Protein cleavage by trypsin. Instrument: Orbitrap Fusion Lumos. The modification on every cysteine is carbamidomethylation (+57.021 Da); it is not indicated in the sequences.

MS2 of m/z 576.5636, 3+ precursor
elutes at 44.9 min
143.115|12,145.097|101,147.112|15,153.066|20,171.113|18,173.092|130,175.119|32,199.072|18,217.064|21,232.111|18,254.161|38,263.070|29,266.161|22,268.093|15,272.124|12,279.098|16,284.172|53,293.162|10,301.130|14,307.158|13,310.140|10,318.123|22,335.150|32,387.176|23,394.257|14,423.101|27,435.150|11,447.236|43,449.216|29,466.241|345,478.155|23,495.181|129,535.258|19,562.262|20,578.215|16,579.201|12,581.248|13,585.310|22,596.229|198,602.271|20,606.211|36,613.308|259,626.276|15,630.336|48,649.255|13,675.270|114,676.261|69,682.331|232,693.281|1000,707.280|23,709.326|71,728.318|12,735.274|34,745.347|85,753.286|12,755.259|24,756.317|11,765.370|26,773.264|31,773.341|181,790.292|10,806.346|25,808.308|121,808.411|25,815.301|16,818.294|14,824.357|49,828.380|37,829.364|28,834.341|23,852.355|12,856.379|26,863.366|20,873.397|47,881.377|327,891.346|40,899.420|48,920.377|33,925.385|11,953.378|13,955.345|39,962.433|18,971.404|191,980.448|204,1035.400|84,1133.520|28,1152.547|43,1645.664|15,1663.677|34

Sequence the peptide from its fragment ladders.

Charge 3+ and m/z 576.5636 put the neutral mass of the precursor at 1726.669 Da.

y ions, from the C-terminus, starting at water plus a proton (19.018):
y1 175.119: +156.101 = R
y2 335.150: +160.031 = C(+57.02)
y3 495.181: +160.031 = C(+57.02)
y4 596.229: +101.048 = T
y5 693.281: +97.052 = P
y6 808.308: +115.027 = D
y7 955.345: +147.037 = M(+15.99)
Interval from the last y ion to the full peptide (MH+): 772.33 = a gap that this step does not resolve

b series, reading in from the N-terminus, initial value a proton (1.007):
b2 254.161: +253.154 = a gap that fits P + R (order open)
b4 466.241: +212.080 = a gap that fits D + P (order open)
b5 613.308: +147.067 = F
b6 773.341: +160.033 = C(+57.02)
b7 920.377: +147.036 = M(+15.99)
b8 1035.400: +115.023 = D

These singly charged ions give only part of the sequence: {253.154}{212.080}FCM(ox)DPTCCR.

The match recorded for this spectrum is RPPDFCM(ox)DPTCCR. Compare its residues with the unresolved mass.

The gap of 253.154 is RP, calculated 253.154.
The gap of 212.080 is PD, calculated 212.080.
Total: 1726.668 Da calculated, 1726.669 Da from the precursor.

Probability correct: 0.99
Assignments: 175.12 -> y1; 335.15 -> y2; 495.18 -> y3; 596.23 -> y4; 693.28 -> y5; 808.31 -> y6; 955.35 -> y7; 254.16 -> b2; 466.24 -> b4; 613.31 -> b5; 307.16 -> b5^2; 773.34 -> b6; 387.18 -> b6^2; 920.38 -> b7; 1035.40 -> b8; 318.12 -> y2-NH3; 478.16 -> y3-NH3; 578.22 -> y4-H2O; 579.20 -> y4-NH3; 675.27 -> y5-H2O; 676.26 -> y5-NH3; 790.29 -> y6-H2O; 891.35 -> y7-CH4SO; 449.22 -> b4-NH3; 756.32 -> b6-NH3; 856.38 -> b7-CH4SO; 971.40 -> b8-CH4SO; 745.35 -> a6; 263.07 -> internal M(ox)D; 310.14 -> internal PPD; 423.10 -> internal CM(ox)D
Probably mixed in: TAVGDFDYHK/2 at m/z 576.77, with 147.11 -> y1; 173.09 -> b2; 284.17 -> y2; 447.24 -> y3; 562.26 -> y4; 824.36 -> y6; 881.38 -> y7; 980.45 -> y8